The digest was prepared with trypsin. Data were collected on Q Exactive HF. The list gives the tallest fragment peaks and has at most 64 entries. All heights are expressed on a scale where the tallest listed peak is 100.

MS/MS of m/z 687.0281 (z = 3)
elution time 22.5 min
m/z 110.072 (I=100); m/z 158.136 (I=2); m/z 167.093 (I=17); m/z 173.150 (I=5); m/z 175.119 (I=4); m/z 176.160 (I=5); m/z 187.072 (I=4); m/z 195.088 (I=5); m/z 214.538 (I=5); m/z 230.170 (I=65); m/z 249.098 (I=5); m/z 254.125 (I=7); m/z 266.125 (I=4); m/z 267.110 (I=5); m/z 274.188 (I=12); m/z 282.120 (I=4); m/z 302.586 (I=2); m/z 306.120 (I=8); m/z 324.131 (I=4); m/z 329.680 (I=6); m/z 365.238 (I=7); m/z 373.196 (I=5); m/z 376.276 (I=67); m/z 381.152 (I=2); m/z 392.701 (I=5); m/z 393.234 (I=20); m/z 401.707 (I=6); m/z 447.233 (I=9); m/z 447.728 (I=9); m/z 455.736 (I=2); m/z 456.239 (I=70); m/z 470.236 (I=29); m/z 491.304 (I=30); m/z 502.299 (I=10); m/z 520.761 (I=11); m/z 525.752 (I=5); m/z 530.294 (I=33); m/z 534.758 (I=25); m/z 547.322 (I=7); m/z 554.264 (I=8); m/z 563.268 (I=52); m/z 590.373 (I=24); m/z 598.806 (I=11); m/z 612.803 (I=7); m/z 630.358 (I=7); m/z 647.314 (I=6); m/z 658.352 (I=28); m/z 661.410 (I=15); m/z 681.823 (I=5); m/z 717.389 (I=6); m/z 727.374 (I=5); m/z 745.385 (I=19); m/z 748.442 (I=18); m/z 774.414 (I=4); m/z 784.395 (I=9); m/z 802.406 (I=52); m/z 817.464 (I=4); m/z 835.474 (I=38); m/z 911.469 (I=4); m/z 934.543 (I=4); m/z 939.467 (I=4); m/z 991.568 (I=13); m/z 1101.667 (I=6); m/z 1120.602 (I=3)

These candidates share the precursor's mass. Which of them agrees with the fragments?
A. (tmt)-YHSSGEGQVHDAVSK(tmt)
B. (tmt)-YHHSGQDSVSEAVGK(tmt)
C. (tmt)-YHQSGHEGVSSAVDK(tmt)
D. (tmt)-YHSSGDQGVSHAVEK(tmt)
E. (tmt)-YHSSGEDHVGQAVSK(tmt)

C. For the b and y ions, the match counts are 4 for A, 6 for B, 22 for C, 3 for D and 3 for E.

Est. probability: 99%
Peaks accounted for: 376.276 is y1+ | 491.304 is y2+ | 590.373 is y3+ | 661.410 is y4+ | 748.442 is y5+ | 835.474 is y6+ | 934.543 is y7+ | 991.568 is y8+ | 1120.602 is y9+ | 393.234 is b1+ | 530.294 is b2+ | 658.352 is b3+ | 329.680 is b3++ | 745.385 is b4+ | 373.196 is b4++ | 802.406 is b5+ | 401.707 is b5++ | 939.467 is b6+ | 470.236 is b6++ | 534.758 is b7++ | 563.268 is b8++ | 612.803 is b9++ | 817.464 is y6-H2O+ | 727.374 is b4-H2O+ | 784.395 is b5-H2O+ | 392.701 is b5-H2O++ | 525.752 is b7-H2O++ | 554.264 is b8-H2O++ | 647.314 is b10-H2O++ | 365.238 is a1+ | 502.299 is a2+ | 630.358 is a3+ | 717.389 is a4+ | 774.414 is a5+ | 911.469 is a6+ | 167.093 is GH-CO internal | 187.072 is EG internal | 195.088 is GH internal | 249.098 is HE-H2O internal | 266.125 is HQ internal | 267.110 is HE internal | 282.120 is SGH internal | 306.120 is GHE-H2O internal | 324.131 is GHE internal | 381.152 is GHEG internal | 110.072 is immonium H | 230.170 is intact tag